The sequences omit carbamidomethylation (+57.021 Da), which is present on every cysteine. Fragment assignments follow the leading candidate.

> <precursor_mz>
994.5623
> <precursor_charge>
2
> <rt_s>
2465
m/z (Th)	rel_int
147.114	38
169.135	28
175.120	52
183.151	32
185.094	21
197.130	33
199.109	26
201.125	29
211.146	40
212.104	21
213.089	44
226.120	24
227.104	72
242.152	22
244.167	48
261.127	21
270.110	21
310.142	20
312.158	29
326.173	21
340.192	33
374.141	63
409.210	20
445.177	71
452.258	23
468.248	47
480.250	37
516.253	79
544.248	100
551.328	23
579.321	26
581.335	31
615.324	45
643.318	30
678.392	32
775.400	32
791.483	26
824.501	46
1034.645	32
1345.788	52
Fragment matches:
147.114,y1
169.135,a2
197.130,b2
244.167,y2
312.158,internal-VPD
326.173,b3
340.192,internal-LPE
374.141,internal-PEM[Oxidation]
409.210,b4-CH4SO
445.177,internal-PEM[Oxidation]A
468.248,internal-PELQ
480.250,b5-CH4SO
516.253,a5
544.248,b5
579.321,b6-CH4SO
581.335,internal-PELQL
615.324,a6
643.318,b6
678.392,internal-PLPELQ
824.501,y7
1345.788,y12
Top hit: VPEM[Oxidation]AVPDVPLPELQLPK [very likely]
Monoisotopic mass: 1987.0700 Da; Precursor mass error: +20.1 ppm; Bond coverage: 7 of 17; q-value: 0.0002; From protein: Periaxin (Prx, Q63425); Residues: 684-701; Measured neutral mass: 1987.110 Da

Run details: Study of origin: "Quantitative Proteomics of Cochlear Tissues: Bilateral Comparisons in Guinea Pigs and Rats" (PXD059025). Species listed for the study: Rattus norvegicus and Cavia porcellus. Sample conditions: run type: fraction series; material: cochlea (whole tissue); health: healthy; extract: SDS-PAGE in-gel trypsin digest; fraction: gel slice 2. Digestion: trypsin. Fragmentation: HCD; instrument: Q Exactive.